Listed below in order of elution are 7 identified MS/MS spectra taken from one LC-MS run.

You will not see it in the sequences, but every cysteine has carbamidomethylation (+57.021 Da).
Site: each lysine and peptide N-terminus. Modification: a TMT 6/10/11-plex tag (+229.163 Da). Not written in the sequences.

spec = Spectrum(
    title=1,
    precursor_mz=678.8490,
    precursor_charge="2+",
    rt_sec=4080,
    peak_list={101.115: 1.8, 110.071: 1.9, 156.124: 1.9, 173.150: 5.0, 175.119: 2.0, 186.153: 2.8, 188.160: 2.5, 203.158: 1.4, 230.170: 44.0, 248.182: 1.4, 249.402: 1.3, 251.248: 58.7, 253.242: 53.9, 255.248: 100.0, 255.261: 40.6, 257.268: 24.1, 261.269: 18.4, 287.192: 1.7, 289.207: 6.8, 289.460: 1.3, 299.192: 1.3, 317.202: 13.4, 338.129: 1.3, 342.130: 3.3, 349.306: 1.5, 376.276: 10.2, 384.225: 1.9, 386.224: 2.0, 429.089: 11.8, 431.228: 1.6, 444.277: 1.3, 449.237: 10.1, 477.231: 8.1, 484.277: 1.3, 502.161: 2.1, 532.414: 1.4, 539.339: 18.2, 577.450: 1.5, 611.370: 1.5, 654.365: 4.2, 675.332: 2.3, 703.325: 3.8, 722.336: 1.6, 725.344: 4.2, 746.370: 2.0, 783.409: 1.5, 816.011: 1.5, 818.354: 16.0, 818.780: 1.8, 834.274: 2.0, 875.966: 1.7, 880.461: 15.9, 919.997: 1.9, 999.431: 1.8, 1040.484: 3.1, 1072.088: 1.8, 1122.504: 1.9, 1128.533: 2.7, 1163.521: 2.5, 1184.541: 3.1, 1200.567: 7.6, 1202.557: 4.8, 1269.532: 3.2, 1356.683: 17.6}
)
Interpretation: SCPEDYK (confident, 99%)
Calculated monoisotopic mass: 1355.6797 Da
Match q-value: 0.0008
Fragment matches: 376.276: y(1), 539.339: y(2), 654.365: y(3), 783.409: y(4), 880.461: y(5), 1040.484: y(6), 317.202: b(1), 477.231: b(2), 703.325: b(4), 818.354: b(5), 289.207: a(1), 449.237: a(2), 675.332: a(4), 1356.683: prec, 230.170: cleaved tag

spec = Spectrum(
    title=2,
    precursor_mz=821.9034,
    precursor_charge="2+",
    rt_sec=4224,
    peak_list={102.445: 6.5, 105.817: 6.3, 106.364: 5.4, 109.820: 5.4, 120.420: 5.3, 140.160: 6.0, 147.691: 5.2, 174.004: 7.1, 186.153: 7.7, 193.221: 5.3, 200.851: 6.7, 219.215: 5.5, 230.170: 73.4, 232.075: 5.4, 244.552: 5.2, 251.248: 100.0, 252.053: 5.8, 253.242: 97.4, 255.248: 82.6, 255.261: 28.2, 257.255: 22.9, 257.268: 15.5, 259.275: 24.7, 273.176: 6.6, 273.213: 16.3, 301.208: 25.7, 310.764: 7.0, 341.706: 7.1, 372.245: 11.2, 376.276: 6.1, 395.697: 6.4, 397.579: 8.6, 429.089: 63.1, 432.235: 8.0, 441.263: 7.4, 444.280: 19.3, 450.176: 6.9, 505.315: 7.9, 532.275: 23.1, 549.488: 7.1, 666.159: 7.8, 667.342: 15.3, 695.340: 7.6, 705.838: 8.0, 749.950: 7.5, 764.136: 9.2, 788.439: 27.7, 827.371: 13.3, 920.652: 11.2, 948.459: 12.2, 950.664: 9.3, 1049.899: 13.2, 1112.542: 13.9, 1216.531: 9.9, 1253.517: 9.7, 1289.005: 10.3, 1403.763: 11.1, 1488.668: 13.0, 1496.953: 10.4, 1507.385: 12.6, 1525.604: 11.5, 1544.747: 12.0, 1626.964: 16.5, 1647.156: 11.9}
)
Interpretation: AACYCPGEEK (fairly confident, 90%)
Calculated monoisotopic mass: 1641.7897 Da
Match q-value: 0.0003
Fragment matches: 376.276: y(1), 505.315: y(2), 788.439: y(5), 948.459: y(6), 301.208: b(1), 372.245: b(2), 532.275: b(3), 695.340: b(4), 273.213: a(1), 667.342: a(4), 230.170: cleaved tag

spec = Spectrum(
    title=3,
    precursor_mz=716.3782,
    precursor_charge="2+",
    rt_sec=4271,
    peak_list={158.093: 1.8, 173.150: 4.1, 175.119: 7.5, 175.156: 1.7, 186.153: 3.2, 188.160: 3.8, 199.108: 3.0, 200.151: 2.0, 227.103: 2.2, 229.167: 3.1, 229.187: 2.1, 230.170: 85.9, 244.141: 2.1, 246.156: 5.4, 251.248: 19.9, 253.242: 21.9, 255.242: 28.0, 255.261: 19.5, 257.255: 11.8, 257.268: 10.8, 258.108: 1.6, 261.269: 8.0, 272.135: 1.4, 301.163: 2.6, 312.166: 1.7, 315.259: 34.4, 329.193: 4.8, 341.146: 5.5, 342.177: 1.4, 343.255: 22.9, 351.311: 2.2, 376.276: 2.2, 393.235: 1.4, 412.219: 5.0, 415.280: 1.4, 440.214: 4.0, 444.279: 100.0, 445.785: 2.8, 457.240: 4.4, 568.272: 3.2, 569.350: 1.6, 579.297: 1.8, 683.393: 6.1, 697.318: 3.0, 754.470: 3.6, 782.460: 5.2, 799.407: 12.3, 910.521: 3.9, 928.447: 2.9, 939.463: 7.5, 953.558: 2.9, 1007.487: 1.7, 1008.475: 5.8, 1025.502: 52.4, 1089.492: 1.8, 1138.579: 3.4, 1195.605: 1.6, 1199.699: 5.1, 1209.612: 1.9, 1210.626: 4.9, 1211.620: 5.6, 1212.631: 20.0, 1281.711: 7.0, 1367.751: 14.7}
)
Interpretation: IPEGGVQEM[Oxidation]AR (fairly confident, 90%)
Calculated monoisotopic mass: 1430.7391 Da
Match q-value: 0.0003
Fragment matches: 175.119: y(1), 246.156: y(2), 1089.492: y(10), 343.255: b(1), 569.350: b(3), 683.393: b(5), 782.460: b(6), 910.521: b(7), 158.093: y(1)-NH3, 329.193: y(3)-CH4SO, 799.407: y(8)-CH4SO, 928.447: y(9)-CH4SO, 1025.502: y(10)-CH4SO, 315.259: a(1), 754.470: a(6), 230.170: cleaved tag

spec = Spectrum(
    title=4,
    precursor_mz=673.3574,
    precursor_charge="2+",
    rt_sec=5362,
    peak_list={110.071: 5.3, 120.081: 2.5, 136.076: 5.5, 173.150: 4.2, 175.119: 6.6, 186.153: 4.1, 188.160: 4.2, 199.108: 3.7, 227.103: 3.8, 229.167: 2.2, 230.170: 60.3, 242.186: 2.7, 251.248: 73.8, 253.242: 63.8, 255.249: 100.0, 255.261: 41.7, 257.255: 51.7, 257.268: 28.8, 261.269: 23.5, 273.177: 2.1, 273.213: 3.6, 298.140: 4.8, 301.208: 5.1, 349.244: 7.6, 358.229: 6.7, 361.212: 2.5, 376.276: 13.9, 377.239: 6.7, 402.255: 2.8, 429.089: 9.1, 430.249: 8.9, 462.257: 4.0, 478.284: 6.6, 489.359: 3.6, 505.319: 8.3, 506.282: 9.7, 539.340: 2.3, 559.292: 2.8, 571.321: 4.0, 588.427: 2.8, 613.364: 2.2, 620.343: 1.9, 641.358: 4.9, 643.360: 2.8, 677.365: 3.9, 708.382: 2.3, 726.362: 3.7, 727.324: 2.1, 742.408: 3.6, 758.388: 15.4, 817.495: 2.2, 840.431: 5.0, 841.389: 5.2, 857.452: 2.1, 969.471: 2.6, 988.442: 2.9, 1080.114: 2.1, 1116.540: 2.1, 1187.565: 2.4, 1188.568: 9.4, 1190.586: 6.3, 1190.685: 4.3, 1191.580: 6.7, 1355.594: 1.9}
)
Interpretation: FEYGDEK (fairly confident, 90%)
Calculated monoisotopic mass: 1344.6967 Da
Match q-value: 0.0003
Fragment matches: 376.276: y(1), 505.319: y(2), 620.343: y(3), 677.365: y(4), 840.431: y(5), 969.471: y(6), 377.239: b(1), 506.282: b(2), 726.362: b(4), 841.389: b(5), 349.244: a(1), 478.284: a(2), 641.358: a(3), 120.081: immonium F, 136.076: immonium Y, 230.170: cleaved tag

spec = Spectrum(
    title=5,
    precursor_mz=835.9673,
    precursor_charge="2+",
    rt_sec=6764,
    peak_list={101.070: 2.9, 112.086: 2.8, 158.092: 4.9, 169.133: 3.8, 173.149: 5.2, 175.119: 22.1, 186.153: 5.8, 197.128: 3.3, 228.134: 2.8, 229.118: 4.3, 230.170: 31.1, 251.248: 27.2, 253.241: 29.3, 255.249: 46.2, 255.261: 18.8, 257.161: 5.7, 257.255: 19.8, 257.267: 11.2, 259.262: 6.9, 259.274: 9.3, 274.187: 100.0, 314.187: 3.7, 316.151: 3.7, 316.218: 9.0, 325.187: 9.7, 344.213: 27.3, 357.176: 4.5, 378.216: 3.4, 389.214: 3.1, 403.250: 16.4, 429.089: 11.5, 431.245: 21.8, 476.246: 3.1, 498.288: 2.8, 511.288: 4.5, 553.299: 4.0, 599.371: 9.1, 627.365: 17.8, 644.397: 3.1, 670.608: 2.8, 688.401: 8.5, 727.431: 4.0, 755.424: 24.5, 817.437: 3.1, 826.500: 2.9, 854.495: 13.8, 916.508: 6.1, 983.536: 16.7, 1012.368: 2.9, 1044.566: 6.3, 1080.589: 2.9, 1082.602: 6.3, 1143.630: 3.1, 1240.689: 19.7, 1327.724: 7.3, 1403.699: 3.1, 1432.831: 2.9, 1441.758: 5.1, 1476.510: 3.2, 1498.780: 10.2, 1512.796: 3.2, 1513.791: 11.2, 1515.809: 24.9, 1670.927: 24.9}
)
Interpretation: NSPVQVEVLSDVR (confident, 99%)
Calculated monoisotopic mass: 1669.9202 Da
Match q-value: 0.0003
Fragment matches: 175.119: y(1), 274.187: y(2), 389.214: y(3), 476.246: y(4), 688.401: y(6), 817.437: y(7), 916.508: y(8), 1044.566: y(9), 1143.630: y(10), 1240.689: y(11), 1327.724: y(12), 344.213: b(1), 431.245: b(2), 627.365: b(4), 755.424: b(5), 854.495: b(6), 983.536: b(7), 1082.602: b(8), 158.092: y(1)-NH3, 257.161: y(2)-NH3, 316.218: a(1), 403.250: a(2), 599.371: a(4), 727.431: a(5), 826.500: a(6), 1670.927: prec, 169.133: PV-CO internal, 197.128: PV internal, 228.134: VQ internal, 229.118: VE internal, 316.151: LSD internal, 325.187: PVQ internal, 357.176: QVE internal, 553.299: PVQVE internal, 101.070: immonium Q, 112.086: immonium R-NH3, 230.170: cleaved tag

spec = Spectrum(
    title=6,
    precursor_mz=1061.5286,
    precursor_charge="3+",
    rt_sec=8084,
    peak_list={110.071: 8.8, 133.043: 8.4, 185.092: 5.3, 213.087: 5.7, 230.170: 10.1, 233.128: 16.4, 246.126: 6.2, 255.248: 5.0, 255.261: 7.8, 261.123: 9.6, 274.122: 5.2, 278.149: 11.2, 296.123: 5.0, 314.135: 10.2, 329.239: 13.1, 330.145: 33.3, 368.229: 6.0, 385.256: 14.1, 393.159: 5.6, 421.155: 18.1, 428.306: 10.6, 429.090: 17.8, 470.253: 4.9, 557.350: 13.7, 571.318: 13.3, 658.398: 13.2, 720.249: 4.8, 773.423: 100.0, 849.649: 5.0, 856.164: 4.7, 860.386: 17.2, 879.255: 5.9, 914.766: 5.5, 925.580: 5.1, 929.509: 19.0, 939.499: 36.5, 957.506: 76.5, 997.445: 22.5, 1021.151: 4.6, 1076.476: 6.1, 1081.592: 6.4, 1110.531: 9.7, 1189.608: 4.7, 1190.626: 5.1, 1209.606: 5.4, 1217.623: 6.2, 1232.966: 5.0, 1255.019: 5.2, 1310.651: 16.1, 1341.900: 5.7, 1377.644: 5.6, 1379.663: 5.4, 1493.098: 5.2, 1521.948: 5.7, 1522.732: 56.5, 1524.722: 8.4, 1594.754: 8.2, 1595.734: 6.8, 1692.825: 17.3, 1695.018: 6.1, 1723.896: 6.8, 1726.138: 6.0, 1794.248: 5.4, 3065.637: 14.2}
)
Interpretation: VVETDPSPYCIVAPDTVIHCEGEPIR (confident, 99%)
Calculated monoisotopic mass: 3181.5627 Da
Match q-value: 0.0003
Fragment matches: 385.256: y(3), 571.318: y(5), 860.386: y(7), 997.445: y(8), 1110.531: y(9), 1209.606: y(10), 1310.651: y(11), 1522.732: y(13), 1692.825: y(15), 329.239: b(1), 428.306: b(2), 557.350: b(3), 658.398: b(4), 773.423: b(5), 957.506: b(7), 1217.623: b(9), 1377.644: b(10), 368.229: y(3)-NH3, 939.499: b(7)-H2O, 929.509: a(7), 185.092: PS internal, 213.087: DP internal, 233.128: PY-CO internal, 246.126: CI-CO internal, 261.123: PY internal, 274.122: CI internal, 296.123: TDP-H2O internal, 314.135: TDP internal, 421.155: PYC internal, 110.071: immonium H, 133.043: immonium C(cam), 230.170: cleaved tag

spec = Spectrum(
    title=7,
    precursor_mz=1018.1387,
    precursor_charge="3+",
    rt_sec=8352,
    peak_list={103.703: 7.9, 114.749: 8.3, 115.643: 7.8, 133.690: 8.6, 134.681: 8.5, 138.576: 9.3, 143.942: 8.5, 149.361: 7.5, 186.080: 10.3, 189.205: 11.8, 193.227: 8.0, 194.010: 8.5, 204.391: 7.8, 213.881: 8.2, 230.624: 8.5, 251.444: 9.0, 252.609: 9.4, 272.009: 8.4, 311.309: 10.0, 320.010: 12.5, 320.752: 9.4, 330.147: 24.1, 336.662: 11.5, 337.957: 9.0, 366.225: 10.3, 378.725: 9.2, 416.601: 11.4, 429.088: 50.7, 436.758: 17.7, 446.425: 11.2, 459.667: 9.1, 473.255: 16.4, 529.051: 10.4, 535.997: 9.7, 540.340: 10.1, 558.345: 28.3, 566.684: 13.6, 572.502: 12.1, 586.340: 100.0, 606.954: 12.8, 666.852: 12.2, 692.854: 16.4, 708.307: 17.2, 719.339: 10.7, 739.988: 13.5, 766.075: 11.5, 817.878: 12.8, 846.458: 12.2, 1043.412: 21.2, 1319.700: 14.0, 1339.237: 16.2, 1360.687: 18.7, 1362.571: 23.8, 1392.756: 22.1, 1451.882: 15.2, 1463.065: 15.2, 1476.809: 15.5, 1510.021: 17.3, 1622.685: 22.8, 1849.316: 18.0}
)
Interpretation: DAGIPYSAVEQACVGYVYGDSTCGQR (fairly confident, 90%)
Calculated monoisotopic mass: 3051.3905 Da
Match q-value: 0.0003
Fragment matches: 708.307: y(6), 1043.412: y(9), 1362.571: y(12), 473.255: b(3), 586.340: b(4), 846.458: b(6), 1360.687: b(11), 558.345: a(4)

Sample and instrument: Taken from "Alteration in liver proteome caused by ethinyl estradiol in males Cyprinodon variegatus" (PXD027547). The material is from Cyprinodon variegatus. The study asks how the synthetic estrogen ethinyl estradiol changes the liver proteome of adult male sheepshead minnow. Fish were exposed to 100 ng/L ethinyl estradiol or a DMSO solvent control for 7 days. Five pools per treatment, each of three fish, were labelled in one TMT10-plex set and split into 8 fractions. Liver proteins extracted in urea/thiourea/CHAPS by sonication, acetone precipitated, trypsin digested, TMT10-plex labelled, pooled, high-pH reversed-phase fractionated into 8 fractions; nanoLC (EASY-nLC) ESI-MS/MS on LTQ Orbitrap Elite. Sample conditions: run type: fraction series; material: liver; sex: male; TMT mix: 5 ethinyl estradiol 100 ng/L pools and 5 solvent control (DMSO) pools; time: 7 days exposure. Proteolytic enzyme: trypsin. Mass spectrometer: LTQ Orbitrap Elite.